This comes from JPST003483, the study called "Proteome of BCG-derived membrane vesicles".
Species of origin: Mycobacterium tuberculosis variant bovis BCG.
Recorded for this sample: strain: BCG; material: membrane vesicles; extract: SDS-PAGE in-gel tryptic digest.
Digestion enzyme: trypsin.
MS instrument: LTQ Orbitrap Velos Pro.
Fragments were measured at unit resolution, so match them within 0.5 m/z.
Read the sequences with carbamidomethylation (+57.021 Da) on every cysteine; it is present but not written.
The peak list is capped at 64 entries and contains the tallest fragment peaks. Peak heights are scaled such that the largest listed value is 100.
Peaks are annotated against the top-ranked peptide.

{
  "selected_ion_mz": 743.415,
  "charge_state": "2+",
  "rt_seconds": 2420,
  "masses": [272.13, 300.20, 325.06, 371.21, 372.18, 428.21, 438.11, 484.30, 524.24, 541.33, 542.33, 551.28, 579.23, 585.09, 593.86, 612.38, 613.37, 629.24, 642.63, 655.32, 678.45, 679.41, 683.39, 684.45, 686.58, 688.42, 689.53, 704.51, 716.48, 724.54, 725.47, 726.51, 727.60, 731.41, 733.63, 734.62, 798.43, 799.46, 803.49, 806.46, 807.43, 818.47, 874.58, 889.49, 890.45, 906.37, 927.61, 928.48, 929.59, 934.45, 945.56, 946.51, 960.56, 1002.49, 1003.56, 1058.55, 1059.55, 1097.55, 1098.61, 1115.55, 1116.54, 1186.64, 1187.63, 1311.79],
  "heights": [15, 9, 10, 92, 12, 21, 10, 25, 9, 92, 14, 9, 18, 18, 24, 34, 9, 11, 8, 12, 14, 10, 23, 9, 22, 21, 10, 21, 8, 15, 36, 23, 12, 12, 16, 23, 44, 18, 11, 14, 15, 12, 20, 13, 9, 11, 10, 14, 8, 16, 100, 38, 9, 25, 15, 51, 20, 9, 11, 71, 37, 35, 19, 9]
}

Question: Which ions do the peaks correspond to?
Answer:
y3+ +PVR: 371.21
y4+ +L: 484.30
y6+ +AG: 612.38
y7+ +A: 683.39
y8+ +D: 798.43
y9+ +F: 945.56
y10+ +L: 1058.55
y11+ +Q: 1186.64
y11++: 593.86
b2+ +WL: 300.20
b3+ +Q: 428.21
b5+ +LF: 688.42
b6+ +D: 803.49
b7+ +A: 874.58
b9+ +AG: 1002.49
b10+ +L: 1115.55
b12+ +PV: 1311.79
b4-NH3+: 524.24
b10-H2O+: 1097.55
b10-NH3+: 1098.61
a2+: 272.13
y5+ or b4+: 541.33
b8-NH3+ or y9-NH3+: 928.48
prec-H2O++: 734.62
y3+ M+1: 372.18
y6+ M+1: 613.37
y7+ M+1: 684.45
b5+ M+1: 689.53
y8+ M+1: 799.46
y9+ M+1: 946.51
b9+ M+1: 1003.56
y10+ M+1: 1059.55
b10+ M+1: 1116.54
y11+ M+1: 1187.63

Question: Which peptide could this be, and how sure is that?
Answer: WLQLFDAAGLPVR
Assignment confidence: secure

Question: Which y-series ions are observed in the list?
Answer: y3, y4, y6, y7, y8, y9, y10 and y11.

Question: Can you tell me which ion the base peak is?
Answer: m/z 945.56 is labelled y9+, which refers to the last 9 residues (FDAAGLPVR), charge 1+.

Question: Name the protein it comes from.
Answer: ABC-type quaternary amine transporter (proV, A0A2I7WDI1), residues 262 to 274.

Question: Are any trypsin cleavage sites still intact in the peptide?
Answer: No missed cleavages.